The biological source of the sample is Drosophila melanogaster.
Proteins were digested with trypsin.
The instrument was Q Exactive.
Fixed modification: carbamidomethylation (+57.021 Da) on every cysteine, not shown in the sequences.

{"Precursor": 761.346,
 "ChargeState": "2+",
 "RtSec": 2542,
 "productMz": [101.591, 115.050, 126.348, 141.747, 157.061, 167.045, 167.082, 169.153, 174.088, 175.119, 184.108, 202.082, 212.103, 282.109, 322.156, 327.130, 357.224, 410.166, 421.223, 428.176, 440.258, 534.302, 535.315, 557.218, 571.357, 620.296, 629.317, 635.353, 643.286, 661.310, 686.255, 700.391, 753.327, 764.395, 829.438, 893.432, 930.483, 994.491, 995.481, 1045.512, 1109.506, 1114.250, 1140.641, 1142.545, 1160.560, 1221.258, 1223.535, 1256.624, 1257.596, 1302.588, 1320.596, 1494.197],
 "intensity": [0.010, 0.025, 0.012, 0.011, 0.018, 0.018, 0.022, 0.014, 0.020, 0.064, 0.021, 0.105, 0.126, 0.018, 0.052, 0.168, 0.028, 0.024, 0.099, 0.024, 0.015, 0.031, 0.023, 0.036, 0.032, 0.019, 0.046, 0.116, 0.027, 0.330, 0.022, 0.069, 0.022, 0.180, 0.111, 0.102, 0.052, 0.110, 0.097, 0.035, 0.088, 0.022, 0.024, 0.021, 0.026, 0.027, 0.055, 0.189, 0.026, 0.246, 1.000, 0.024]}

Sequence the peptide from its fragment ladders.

The precursor m/z of 761.346 at charge 2+ translates to a neutral mass of 1520.677 Da.

The y-ion series, read from the C-terminus, with a start of 19.018 (water plus a proton):
y1 175.119: +156.101 = R
y2 322.156: +147.037 = M(+15.99)
y3 421.223: +99.067 = V
y4 534.302: +113.079 = L/I
y5 635.353: +101.051 = T
y6 764.395: +129.042 = E
y7 893.432: +129.037 = E
y8 994.491: +101.059 = T
y9 1109.506: +115.015 = D
y10 1223.535: +114.029 = N
y11 1320.596: +97.061 = P
Between the last y ion and the whole peptide (MH+): 201.09 = a gap, perhaps N + S

Reading, N- to C-terminus: [201.09]PNDTEETLVM[Oxidation]R (unresolved stretches are given as masses). Any L could be I.

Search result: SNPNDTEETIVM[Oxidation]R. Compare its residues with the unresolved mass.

201.09 Da is SN, whose residues add up to 201.075.
Its calculated mass is 1520.678 Da, and the precursor gives 1520.677.

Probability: 99%
Assigned peaks: a2 174.09; y1 175.12; NP-CO internal 184.11; b2 202.08; NP internal 212.10; b3-NH3 282.11; y2 322.16; PND internal 327.13; y3-CH4SO 357.22; y3 421.22; PNDT internal 428.18; y4 534.30; PNDTE internal 557.22; y5-CH4SO 571.36; y5 635.35; y6 764.40; y7-CH4SO 829.44; y7 893.43; y8-CH4SO 930.48; y8 994.49; y9-CH4SO 1045.51; y9 1109.51; y10 1223.54; y11-H2O 1302.59; y11 1320.60